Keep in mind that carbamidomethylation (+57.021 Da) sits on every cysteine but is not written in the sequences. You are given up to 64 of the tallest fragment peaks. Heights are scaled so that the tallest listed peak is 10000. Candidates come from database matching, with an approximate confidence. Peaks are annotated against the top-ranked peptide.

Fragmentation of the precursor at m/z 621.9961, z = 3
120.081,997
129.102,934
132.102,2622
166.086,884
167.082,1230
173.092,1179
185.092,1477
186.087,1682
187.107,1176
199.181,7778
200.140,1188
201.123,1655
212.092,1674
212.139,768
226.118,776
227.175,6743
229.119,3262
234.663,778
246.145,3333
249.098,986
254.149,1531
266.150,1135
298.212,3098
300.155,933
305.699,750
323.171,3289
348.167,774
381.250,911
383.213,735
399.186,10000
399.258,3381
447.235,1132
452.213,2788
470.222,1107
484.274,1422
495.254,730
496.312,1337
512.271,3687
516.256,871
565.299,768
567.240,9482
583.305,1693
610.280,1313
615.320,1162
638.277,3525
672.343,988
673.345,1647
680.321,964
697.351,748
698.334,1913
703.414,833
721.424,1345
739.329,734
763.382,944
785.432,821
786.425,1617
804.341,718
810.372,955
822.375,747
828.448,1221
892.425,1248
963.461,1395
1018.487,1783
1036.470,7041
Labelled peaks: y1 +I 132.102, y2 +N 246.145, y8 828.448, b2 +IL 227.175, b3 +A 298.212, b4 +T 399.258, b5 +P 496.312, b7 +PQ 721.424, y2-17 229.119, y3-17 300.155, b4-18 381.250, b7-18 703.414, a2 199.181, int. PPQ 323.171, int. PSVD 399.186, int. PPQE 452.213, int. PSVDI 512.271, int. PPQED 567.240, int. PSVDIA 583.305, int. PPQEDA 638.277
Best match: ILATPPQEDAPSVDIANI, probability 90%
Theoretical neutral mass: 1862.9626 Da
Precursor mass error: +2.1 ppm
Intensity explained: 56%
Cleavages seen: 8 of 17
From protein: Transketolase (TKT, P29401)
Location: 284-301
Taxon: Homo sapiens
Specificity: one end was not made by the enzyme
Order not fixed by the main ion series: P6-Q7, E8-A10, P11-A16

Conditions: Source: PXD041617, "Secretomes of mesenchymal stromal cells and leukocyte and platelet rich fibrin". Organism of origin: Homo sapiens. Conditions of this sample: material: L-PRF conditioned medium; extract: conditioned medium, 3 kDa ultrafiltration. Digested with trypsin. Instrument = LTQ Orbitrap Elite; fragmentation = HCD.